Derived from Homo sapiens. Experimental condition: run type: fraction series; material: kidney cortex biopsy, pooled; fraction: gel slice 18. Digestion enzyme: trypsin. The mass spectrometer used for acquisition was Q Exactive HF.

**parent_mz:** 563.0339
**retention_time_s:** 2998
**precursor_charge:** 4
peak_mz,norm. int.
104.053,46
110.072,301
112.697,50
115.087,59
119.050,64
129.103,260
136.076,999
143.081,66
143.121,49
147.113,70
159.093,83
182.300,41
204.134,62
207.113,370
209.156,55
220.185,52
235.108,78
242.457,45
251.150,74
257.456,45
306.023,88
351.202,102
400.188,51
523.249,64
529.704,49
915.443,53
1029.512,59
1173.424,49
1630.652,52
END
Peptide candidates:
#1 YAAELHLVHWNTKYGDFGK	90%
Chemical formula: C106H149N27O28; Calculated mass: 2248.1065 Da; Explained intensity: 79%; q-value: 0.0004; Protein match: Carbonic anhydrase 2 (CA2, P00918); Location: 114-132; Neutral mass: 2248.106 Da
Ions assigned: y1 at 147.113; y2 at 204.134; y3 at 351.202; y5 at 523.249; y8 at 915.443; y9 at 1029.512; b2 at 235.108; y1-H2O at 129.103; a2 at 207.113; internal-AA-CO at 115.087; internal-AA at 143.081; internal-LH at 251.150; immonium H at 110.072; immonium Y at 136.076; immonium W at 159.093